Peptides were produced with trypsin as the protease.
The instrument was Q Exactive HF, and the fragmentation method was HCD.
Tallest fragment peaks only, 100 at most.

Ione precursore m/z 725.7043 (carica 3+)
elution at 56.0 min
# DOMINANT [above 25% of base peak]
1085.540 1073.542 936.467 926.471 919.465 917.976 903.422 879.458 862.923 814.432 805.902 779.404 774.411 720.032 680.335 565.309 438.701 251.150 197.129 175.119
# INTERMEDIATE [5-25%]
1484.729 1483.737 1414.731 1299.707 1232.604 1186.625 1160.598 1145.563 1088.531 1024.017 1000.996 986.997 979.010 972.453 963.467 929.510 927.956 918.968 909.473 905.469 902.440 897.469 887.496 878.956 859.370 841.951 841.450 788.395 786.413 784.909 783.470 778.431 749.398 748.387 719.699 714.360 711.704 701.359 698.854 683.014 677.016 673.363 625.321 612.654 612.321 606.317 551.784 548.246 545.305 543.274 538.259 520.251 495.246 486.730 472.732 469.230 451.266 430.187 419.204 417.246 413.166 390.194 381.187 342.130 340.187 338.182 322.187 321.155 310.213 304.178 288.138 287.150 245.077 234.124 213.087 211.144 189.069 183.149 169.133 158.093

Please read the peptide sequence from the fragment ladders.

Taking the precursor at m/z 725.7043 with its charge of 3+, we get a neutral mass of 2174.091 Da.

Series: y; read from: C-terminus; start: water plus a proton (19.018):
y1 175.119: +156.101 = R
y2 338.182: +163.063 = Y
y3 451.266: +113.084 = L/I
y4 565.309: +114.043 = N
y5 680.335: +115.026 = D
y6 779.404: +99.069 = V
y7 926.471: +147.067 = F
y8 1073.542: +147.071 = F
y9 1186.625: +113.083 = L/I
y10 1299.707: +113.082 = L/I
y11 1414.731: +115.024 = D
Gap from the last y ion to MH+: 760.37 = a gap that this step does not resolve

b ladder, starting at 1.007 for a proton, read from the N-terminus:
b2 304.178: +303.171 = perhaps F + R (order unknown)
b3 419.204: +115.026 = D
b4 548.246: +129.042 = E

b 548.246 plus y 1414.731 differs from the neutral mass plus two protons by 213.13 = perhaps G + R, or N + V (order unknown)

Combined: (303.171 Da)DE(213.13 Da)DLLFFVDNLYR. These steps give only the mass of each gap. L stands for leucine or isoleucine, which have the same mass.

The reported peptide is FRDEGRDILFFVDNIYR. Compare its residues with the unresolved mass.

- FR: calculated 303.170, observed 303.171
- GR: calculated 213.123, observed 213.13
Calculated mass 2174.091 Da; observed 2174.091 Da.

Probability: 0.99
Annotation: 805.902 b13++, 565.309 y4, 175.119 y1, 438.701 b7++, 862.923 b14++, 1073.542 y8, 926.471 y7, 936.467 y15++, 680.335 y5, 779.404 y6, 814.432 y13++, 919.465 b15++, 1085.540 b9-NH3, 720.032 precursor-NH3+++, 879.458 y14++ isotope, 972.453 b8-NH3, 1000.996 b16++, 859.370 b7-NH3, 1299.707 y10, 419.204 b3, 878.956 y14++, 287.150 b2-NH3, 719.699 precursor-H2O+++, 548.246 b4, 625.321 b10++, 321.155 y2-NH3, 1232.604 b10-NH3, 698.854 b11++, 551.784 b9++, 495.246 b8++, 1186.625 y9, 304.178 b2, 158.093 y1-NH3, 430.187 b7-NH3++, 381.187 b6++, 451.266 y3, 748.387 b12++, 927.956 y15-NH3++, 245.077 internal DE, 520.251 a4, 338.182 y2, 486.730 b8-NH3++, 543.274 b9-NH3++, 1414.731 y11